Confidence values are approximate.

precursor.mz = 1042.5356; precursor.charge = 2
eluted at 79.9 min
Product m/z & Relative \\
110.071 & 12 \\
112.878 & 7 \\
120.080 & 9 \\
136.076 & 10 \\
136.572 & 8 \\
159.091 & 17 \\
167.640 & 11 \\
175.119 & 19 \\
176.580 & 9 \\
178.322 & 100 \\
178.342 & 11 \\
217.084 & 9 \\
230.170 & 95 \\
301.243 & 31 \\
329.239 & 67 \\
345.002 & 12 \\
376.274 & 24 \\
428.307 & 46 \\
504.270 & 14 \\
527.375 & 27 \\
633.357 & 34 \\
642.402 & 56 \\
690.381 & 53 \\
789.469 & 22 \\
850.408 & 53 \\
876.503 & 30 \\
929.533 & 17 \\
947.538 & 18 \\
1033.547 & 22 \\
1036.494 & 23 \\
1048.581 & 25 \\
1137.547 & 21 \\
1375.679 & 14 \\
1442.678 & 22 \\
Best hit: (tmt)-VVVDFSATWC(cam)GPC(cam)K(tmt)
Estimated probability: 99%
Could also be: none found
Modifications: a TMT 6/10/11-plex tag on the N-terminus, carbamidomethylation on C10, carbamidomethylation on C13 and a TMT 6/10/11-plex tag on K14
Molecular formula: C88[13C]8H148N20[15N]2O25S2
Theoretical neutral mass: 2083.0636 Da
Mass error: -3.4 ppm
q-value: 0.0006
Protein: Thioredoxin (TXN, P10599)
Organism: Homo sapiens
Observed mass: 2083.057 Da
Order not fixed by the main ion series: P12-C13
Ions assigned: 376.274 y1 | 633.357 y3 | 690.381 y4 | 850.408 y5 | 1036.494 y6 | 1137.547 y7 | 1442.678 y10 | 329.239 b1 | 428.307 b2 | 527.375 b3 | 642.402 b4 | 789.469 b5 | 876.503 b6 | 947.538 b7 | 1048.581 b8 | 929.533 b7-H2O | 301.243 a1 | 1033.547 precursor-H2O^2+ | 120.080 immonium F | 159.091 immonium W | 230.170 cleaved tag

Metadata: Organism of origin: Homo sapiens. Recorded for this sample: material: cultured cells. Enzyme: trypsin. Precursors were fragmented using HCD; instrument: Orbitrap Fusion Lumos.